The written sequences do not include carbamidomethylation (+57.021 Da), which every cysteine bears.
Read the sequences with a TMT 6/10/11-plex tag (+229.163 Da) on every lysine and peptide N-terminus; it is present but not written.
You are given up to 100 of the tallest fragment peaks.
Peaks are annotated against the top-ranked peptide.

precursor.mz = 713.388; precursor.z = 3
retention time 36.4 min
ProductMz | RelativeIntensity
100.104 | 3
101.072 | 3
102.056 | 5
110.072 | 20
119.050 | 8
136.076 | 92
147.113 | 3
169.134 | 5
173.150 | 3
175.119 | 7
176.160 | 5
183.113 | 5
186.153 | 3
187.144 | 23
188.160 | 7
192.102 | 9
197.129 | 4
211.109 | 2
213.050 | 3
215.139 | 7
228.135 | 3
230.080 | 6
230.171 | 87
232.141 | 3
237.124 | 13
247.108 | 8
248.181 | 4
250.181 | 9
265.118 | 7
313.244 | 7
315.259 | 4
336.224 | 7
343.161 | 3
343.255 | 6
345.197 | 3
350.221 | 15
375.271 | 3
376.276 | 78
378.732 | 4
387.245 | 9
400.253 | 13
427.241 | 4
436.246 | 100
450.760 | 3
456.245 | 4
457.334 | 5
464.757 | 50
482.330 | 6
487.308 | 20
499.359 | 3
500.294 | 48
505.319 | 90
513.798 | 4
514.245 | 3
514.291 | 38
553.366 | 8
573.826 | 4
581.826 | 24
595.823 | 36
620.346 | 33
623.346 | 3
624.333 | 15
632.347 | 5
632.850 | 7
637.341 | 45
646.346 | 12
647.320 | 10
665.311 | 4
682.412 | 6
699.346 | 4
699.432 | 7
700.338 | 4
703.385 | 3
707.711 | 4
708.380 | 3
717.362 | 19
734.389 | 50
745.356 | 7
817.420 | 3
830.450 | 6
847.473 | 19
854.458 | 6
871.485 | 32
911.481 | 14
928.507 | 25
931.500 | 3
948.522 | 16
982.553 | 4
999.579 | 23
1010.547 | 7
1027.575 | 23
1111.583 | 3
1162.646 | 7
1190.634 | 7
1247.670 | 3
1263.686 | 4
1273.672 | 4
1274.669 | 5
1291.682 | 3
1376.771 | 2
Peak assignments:
| m/z | ion |
|---|---|
| 376.276 | y1 +K |
| 505.319 | y2 +E |
| 620.346 | y3 +D |
| 734.389 | y4 +N |
| 847.473 | y5 +L |
| 948.522 | y6 +T |
| 1111.583 | y7 +Y |
| 343.255 | b1 +L |
| 499.359 | b2 +R |
| 250.181 | b2^2 |
| 699.432 | b4 +AE |
| 350.221 | b4^2 |
| 378.732 | b5^2 +G |
| 871.485 | b6 +D |
| 436.246 | b6^2 |
| 928.507 | b7 +G |
| 464.757 | b7^2 |
| 1027.575 | b8 +V |
| 514.291 | b8^2 |
| 1190.634 | b9 +Y |
| 595.823 | b9^2 |
| 1291.682 | b10 +T |
| 646.346 | b10^2 |
| 817.420 | b13^2 +LND |
| 487.308 | y2-H2O |
| 717.362 | y4-NH3 |
| 830.450 | y5-NH3 |
| 931.500 | y6-NH3 |
| 482.330 | b2-NH3 |
| 553.366 | b3-NH3 |
| 682.412 | b4-NH3 |
| 854.458 | b6-NH3 |
| 427.241 | b6-H2O^2 |
| 911.481 | b7-NH3 |
| 456.245 | b7-NH3^2 |
| 1010.547 | b8-NH3 |
| 1273.672 | b10-H2O |
| 1274.669 | b10-NH3 |
| 637.341 | b10-H2O^2 |
| 315.259 | a1 |
| 999.579 | a8 |
| 1162.646 | a9 |
| 1263.686 | a10 |
| 707.711 | precursor-NH3^3 |
| 187.144 | int. TL-CO |
| 197.129 | int. TL-H2O |
| 215.139 | int. TL |
| 228.135 | int. LN |
| 237.124 | int. YT-CO |
| 247.108 | int. YT-H2O |
| 265.118 | int. YT |
| 343.161 | int. LND |
| 102.056 | imm(E) |
| 136.076 | imm(Y) |
| 230.171 | intact tag |
Match: LRAEGDGVYTLNDEK
Estimated confidence: 0.99
PTMs: only the fixed ones | Formula: C87[13C]8H154N22[15N]2O31 | Calculated mass: 2137.1421 Da | Explained intensity: 78% | Cleavages seen: 13 of 14 | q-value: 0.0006 | Observed mass: 2137.142 Da | Residues whose order the peaks leave open: A3-E4

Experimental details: The material is from Mus musculus. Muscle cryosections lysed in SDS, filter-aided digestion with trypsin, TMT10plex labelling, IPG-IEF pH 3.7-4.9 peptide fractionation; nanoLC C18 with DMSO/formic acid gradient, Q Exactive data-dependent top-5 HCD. The sample: strain: C57BL/6 background; material: tibialis anterior muscle; health: mixed: healthy and Duchenne muscular dystrophy models; time: 80 weeks of age; multiplexed genotypes: wild type, mdx, mdx52 (3 mice each); fraction: IEF fraction 38. Digest: trypsin. The measurements used Q Exactive as the mass spectrometer and HCD for fragmentation.